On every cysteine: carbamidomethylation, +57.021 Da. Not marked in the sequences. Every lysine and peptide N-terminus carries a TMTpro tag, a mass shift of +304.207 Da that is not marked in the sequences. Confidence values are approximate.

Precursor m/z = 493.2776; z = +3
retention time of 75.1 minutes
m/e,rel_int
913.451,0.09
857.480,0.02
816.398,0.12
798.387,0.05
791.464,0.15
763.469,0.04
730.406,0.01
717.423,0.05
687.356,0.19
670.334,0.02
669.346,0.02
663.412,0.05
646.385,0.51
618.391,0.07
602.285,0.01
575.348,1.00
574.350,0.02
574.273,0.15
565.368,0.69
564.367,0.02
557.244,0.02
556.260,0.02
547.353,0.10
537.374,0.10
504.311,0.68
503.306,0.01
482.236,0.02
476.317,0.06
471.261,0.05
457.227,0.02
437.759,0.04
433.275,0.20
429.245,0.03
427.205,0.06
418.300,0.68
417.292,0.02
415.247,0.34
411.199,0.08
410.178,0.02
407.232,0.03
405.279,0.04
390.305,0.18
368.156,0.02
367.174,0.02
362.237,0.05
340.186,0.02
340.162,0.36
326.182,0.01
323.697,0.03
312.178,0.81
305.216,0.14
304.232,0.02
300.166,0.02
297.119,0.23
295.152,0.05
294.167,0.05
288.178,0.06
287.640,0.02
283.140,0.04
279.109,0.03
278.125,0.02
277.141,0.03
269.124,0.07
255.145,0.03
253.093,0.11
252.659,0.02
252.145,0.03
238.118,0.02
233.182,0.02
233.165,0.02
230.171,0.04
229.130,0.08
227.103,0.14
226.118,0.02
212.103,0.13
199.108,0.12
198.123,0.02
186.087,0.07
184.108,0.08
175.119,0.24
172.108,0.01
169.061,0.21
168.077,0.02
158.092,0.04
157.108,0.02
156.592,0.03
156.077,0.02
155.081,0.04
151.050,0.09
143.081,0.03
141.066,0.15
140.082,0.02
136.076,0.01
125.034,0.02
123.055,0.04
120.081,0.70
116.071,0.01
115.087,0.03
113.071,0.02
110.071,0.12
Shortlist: {"LFPELFDHR": "99%"}
PTMs: only the fixed ones | Formula: C64[13C]7H105N15[15N]2O17 | Monoisotopic mass: 1476.8050 Da | Precursor error: +4.0 ppm | Share of listed intensity explained: 48% | Backbone bonds with an ion: 8 of 8 | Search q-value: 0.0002 | Protein match: BEN domain-containing protein 3 (BEND3, Q5T5X7) | Taxon: Homo sapiens | Residues whose order the peaks leave open: none
Labelled peaks: 110.071 is imm H; 120.081 is imm F; 156.592 is y2++; 157.108 is y1-H2O; 158.092 is y1-NH3; 175.119 is y1; 199.108 is internal-PE-CO; 227.103 is internal-PE; 253.093 is internal-DH; 287.640 is y4++; 294.167 is y2-H2O; 295.152 is y2-NH3; 305.216 is tag ion; 312.178 is y2; 340.186 is internal-PEL; 390.305 is a1; 410.178 is y3-NH3; 418.300 is b1; 427.205 is y3; 457.227 is y7++; 537.374 is a2; 547.353 is b2-H2O; 556.260 is y4-H2O; 557.244 is y4-NH3; 565.368 is b2; 574.273 is y4; 602.285 is internal-PELFD; 669.346 is y5-H2O; 670.334 is y5-NH3; 687.356 is y5; 763.469 is a4; 791.464 is b4; 798.387 is y6-H2O; 816.398 is y6; 913.451 is y7

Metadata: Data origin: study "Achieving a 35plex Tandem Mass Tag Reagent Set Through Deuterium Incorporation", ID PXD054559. Source organism: Homo sapiens. Sample conditions: material: cells. The enzyme used for digestion was trypsin. MS/MS fragmentation: HCD.